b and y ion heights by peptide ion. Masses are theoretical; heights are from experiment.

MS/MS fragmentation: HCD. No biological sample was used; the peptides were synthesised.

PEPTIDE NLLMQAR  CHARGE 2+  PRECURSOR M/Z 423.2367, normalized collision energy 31
175.119 10 y1
228.134 16 b2
246.156 5 y2
341.218 8 b3
374.215 13 y3
505.255 68 y4
618.339 100 y5
731.423 3 y6

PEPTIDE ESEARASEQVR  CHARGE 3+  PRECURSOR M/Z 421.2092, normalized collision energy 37
175.119 99 y1
217.082 20 b2
266.148 6 y4^2
274.187 40 y2
402.246 62 y3
423.233 26 y7^2
458.752 100 y8^2
523.273 49 y9^2
531.289 29 y4
566.789 29 y10^2
618.321 31 y5
644.300 12 b6
689.358 40 y6
731.332 6 b7

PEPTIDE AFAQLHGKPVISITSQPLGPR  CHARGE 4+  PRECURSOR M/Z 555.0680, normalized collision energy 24
219.113 6 b2
270.169 41 y5^2
272.172 2 y2
329.193 18 y3
442.277 10 y4
454.935 3 b13^3
488.617 7 b14^3
517.307 1 y15^3
539.330 100 y5
560.314 2 b16^3
581.840 3 b11^2
625.356 9 b12^2
649.367 2 b19^3
667.053 2 y19^3
667.389 9 y6
681.898 13 b13^2
682.898 5 y13^2
732.422 13 b14^2
754.421 6 y7
775.457 8 y15^2
775.938 10 b15^2
839.967 14 b16^2
853.468 1 b8
855.468 3 y8
1162.673 1 b11

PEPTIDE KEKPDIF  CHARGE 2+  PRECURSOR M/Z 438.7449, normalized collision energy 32
166.086 100 y1
258.145 13 b2
279.170 15 y2
299.663 38 b5^2
356.205 9 b6^2
386.240 18 b3
491.250 34 y4
598.320 60 b5
619.345 14 y5
711.404 25 b6
748.388 17 y6

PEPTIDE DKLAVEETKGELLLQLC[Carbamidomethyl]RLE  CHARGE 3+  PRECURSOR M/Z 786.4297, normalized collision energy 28
148.060 15 y1
244.129 55 b2
261.145 8 y2
345.684 2 y5^2
357.213 45 b3
409.713 6 y6^2
417.246 16 y3
428.250 40 b4
466.255 11 y7^2
522.797 4 y8^2
527.319 38 b5
577.276 57 y4
600.809 14 b11^2
643.860 6 y10^2
656.361 16 b6
657.351 33 b12^2
672.371 3 y11^2
690.360 74 y5
713.893 41 b13^2
736.419 10 y12^2
770.435 30 b14^2
785.404 13 b7
818.419 100 y6
834.464 20 b15^2
851.464 15 y14^2
886.452 12 b8
891.006 10 b16^2
915.985 46 y15^2
931.503 77 y7
965.519 59 y16^2
971.022 5 b17^2
1001.038 99 y17^2
1014.547 5 b9
1044.587 28 y8
1049.072 11 b18^2
1057.580 80 y18^2
1071.568 3 b10
1105.614 6 b19^2
1157.671 9 y9
1200.611 5 b11
1313.695 4 b12
1343.735 9 y11
1426.779 3 b13

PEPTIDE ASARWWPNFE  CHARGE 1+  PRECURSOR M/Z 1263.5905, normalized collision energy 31
386.215 35 b4
506.225 100 y4
572.294 27 b5
692.304 30 y5
758.373 39 b6
969.469 16 b8
1116.537 19 b9

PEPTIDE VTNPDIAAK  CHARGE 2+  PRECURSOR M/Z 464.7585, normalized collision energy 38
147.113 40 y1
201.123 56 b2
218.150 54 y2
289.187 95 y3
307.679 37 y6^2
315.166 1 b3
402.271 70 y4
412.219 11 b4
517.298 24 y5
614.351 100 y6
711.367 5 b7
728.394 21 y7
829.441 13 y8